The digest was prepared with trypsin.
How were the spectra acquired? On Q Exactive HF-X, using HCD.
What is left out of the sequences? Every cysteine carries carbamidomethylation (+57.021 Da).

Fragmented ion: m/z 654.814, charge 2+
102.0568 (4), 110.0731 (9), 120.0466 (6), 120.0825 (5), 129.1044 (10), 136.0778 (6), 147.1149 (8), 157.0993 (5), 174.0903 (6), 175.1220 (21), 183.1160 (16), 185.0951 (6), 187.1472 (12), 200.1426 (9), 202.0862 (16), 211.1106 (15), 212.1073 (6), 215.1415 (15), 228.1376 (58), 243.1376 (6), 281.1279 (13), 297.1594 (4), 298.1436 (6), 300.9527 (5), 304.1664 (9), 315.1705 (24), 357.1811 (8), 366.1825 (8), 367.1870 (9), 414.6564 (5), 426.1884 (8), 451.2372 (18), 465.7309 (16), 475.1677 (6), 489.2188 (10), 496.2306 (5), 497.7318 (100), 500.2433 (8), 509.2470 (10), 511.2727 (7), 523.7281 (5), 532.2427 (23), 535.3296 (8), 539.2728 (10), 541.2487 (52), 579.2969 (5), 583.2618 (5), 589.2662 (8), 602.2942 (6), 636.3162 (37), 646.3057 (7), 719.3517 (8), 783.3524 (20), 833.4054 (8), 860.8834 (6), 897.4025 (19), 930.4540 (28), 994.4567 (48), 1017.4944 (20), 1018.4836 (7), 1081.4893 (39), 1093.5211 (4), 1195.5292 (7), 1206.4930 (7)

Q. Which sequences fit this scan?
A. INSPNM[Oxidation]GQFER
Assignment confidence: almost certain

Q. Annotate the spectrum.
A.
497.7318	y8^2
228.1376	b2
541.2487	y9^2
994.4567	y8
1081.4893	y9
636.3162	y5
930.4540	y8-CH4SO
315.1705	b3
532.2427	y9-H2O^2
175.1220	y1
1017.4944	y9-CH4SO
783.3524	y6
897.4025	y7
451.2372	y3
465.7309	y8-CH4SO^2
202.0862	int NS
211.1106	b2-NH3
489.2188	y8-NH3^2
509.2470	b5-NH3
200.1426	a2
304.1664	y2
833.4054	y7-CH4SO
589.2662	y10-H2O^2
646.3057	precursor-NH3^2
1195.5292	y10
298.1436	b3-NH3
174.0903	int NS-CO
212.1073	int PN
185.0951	int SP
157.0993	int SP-CO
120.0825	imm(F)
579.2969	y4
102.0568	imm(E)
297.1594	b3-H2O

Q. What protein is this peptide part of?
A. Fe-S cluster assembly protein SufB (sufB, A0A1D2KL64, Brochothrix thermosphacta), residues 204 to 214.

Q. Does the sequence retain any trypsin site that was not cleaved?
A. No missed sites.